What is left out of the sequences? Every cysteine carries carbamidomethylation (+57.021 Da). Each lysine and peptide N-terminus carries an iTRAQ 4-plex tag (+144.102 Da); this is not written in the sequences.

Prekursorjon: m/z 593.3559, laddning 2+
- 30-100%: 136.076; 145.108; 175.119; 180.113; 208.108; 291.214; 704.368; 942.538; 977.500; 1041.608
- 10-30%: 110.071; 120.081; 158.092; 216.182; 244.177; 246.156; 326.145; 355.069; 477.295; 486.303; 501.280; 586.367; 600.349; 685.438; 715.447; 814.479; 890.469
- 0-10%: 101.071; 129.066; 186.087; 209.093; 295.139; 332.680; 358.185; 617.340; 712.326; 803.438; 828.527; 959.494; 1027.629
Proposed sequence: VQEVVQALR
P(correct): 99%
Could also be: none in contention
Mods: only the fixed ones | Elemental formula: C49[13C]3H92N15[15N]O15 | Calculated mass: 1184.6999 Da | Precursor error: -2.2 ppm | Backbone bonds with an ion: 5 of 8 | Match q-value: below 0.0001 | Protein match: Valine--tRNA ligase, mitochondrial (Vars2, Q3U2A8) | Location: 907-915 | Neutral mass: 1184.697 Da | Order taken from the database: V5-L8
Peak assignments: y1 = 175.119, y5 = 586.367, y6 = 685.438, y7 = 814.479, y8 = 942.538, b1 = 244.177, b3 = 501.280, b4 = 600.349, y1-17 = 158.092, a1 = 216.182, imm(Q) = 101.071, intact tag = 145.108

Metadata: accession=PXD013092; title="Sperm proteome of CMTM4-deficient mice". The sample originates from Mus musculus. Sample details: material: sperm; itraq mix: Cmtm4 knockout and wild type. Protein digestion was performed with trypsin. The spectra were recorded on Q Exactive.